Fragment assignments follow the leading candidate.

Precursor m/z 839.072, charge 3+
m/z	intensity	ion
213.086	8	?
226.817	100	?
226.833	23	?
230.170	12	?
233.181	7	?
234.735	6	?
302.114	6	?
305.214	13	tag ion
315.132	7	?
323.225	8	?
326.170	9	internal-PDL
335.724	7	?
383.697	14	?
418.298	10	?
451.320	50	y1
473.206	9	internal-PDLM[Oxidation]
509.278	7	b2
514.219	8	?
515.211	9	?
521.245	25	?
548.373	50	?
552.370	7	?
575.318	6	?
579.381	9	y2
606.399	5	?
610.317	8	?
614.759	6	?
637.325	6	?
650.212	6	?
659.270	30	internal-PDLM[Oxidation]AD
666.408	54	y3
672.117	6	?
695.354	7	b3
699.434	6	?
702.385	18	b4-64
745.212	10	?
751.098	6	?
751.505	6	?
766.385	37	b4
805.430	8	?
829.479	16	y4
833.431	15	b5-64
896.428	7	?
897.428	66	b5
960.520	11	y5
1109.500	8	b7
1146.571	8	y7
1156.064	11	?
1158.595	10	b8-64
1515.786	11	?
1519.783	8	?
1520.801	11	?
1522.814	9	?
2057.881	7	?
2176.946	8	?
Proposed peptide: [TMTpro]-GM[Oxidation]WAMPDLM[Oxidation]ADMYSQK[TMTpro]
Estimated confidence: near certain
Alternative assignments: n/a
Mods: a TMTpro tag on the N-terminus, oxidation on M2, oxidation on M9 and a TMTpro tag on K16 | Formula: C97[13C]14H173N21[15N]4O32S4 | Theoretical neutral mass: 2514.1912 Da | Explained intensity: 45% | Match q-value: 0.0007 | Observed mass: 2514.194 Da

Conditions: The digesting enzyme was trypsin. Instrument = Orbitrap Fusion Lumos.